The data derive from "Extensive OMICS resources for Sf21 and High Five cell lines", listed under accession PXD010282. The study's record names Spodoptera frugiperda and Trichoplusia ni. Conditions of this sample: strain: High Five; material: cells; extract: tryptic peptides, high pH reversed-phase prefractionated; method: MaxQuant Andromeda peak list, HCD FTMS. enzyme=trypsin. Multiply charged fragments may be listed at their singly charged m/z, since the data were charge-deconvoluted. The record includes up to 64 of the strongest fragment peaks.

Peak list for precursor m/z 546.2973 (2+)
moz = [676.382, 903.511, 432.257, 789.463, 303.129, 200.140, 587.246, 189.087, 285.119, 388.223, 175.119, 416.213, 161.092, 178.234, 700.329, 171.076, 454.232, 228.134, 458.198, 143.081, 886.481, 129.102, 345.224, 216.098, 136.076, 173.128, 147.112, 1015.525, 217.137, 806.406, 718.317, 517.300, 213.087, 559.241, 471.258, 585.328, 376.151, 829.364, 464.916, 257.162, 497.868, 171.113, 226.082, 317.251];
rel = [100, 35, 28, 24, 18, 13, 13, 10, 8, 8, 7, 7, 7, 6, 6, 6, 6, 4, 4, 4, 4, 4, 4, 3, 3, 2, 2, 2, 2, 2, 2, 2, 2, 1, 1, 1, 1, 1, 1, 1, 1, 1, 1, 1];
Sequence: STNIMISAVR
How sure: 99%
Modifications: none | Formula: C45H82N14O15S | Monoisotopic mass: 1090.5805 Da | Matched intensity: 78% | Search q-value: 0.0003 | Precursor neutral mass: 1090.580 Da
Fragment annotation: y6 (676.382) | y8 (903.511) | y4 (432.257) | y7 (789.463) | b3 (303.129) | int(NI-28) (200.140) | b2 (189.087) | b3-18 (285.119) | y1 (175.119) | b4 (416.213) | a2 (161.092) | b2-18 (171.076) | int(NI) (228.134) | y8-17 (886.481) | y3 (345.224) | int(TN) (216.098) | y2-17 (257.162) | int(AV) (171.113)